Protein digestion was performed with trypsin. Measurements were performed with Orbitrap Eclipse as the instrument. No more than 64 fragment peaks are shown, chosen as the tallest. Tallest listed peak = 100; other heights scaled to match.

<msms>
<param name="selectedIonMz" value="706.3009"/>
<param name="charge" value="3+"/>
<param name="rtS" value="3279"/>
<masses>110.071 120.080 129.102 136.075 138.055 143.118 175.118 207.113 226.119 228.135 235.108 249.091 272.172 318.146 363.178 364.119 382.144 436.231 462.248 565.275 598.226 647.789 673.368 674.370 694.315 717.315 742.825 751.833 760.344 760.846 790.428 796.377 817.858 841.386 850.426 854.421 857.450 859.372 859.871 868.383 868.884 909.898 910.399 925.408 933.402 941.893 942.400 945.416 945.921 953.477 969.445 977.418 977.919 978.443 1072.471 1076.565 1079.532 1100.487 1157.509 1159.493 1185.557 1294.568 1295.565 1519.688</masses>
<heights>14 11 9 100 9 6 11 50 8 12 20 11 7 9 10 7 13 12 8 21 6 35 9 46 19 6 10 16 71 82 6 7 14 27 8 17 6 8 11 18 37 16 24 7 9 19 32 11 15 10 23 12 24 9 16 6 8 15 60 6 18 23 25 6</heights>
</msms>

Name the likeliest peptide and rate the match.
YAM(+15.99)TDPQHGMQFEEFNR (99%)

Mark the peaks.
imm(H) = 110.071; imm(F) = 120.080; imm(Y) = 136.075; y1 = 175.118; a2 = 207.113; internal PQ = 226.119; b2 = 235.108; internal M(+15.99)T = 249.091; b3-CH4SO = 318.146; internal PQH = 363.178; internal M(+15.99)TD = 364.119; b3 = 382.144; y3 = 436.231; y4 = 565.275; b5 = 598.226; y10++ = 647.789; y5 = 694.315; y12-NH3++ = 751.833; y12++ = 760.344; y12++ iso1 = 760.846; y13++ = 817.858; y6 = 841.386; y14-H2O++ = 859.372; y14-NH3++ = 859.871; y14++ = 868.383; y14++ iso1 = 868.884; y15-CH4SO++ = 909.898; y15-CH4SO++ iso1 = 910.399; y15++ = 941.893; y15++ iso1 = 942.400; y16-CH4SO++ = 945.416; y16-CH4SO++ iso1 = 945.921; y7 = 969.445; y16++ = 977.418; y16++ iso1 = 977.919; y8 = 1100.487; y9 = 1157.509; y10 = 1294.568; y10 iso1 = 1295.565; y12 = 1519.688

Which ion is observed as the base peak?
The peak at m/z 136.075 belongs to imm(Y), i.e. the immonium ion of tyrosine.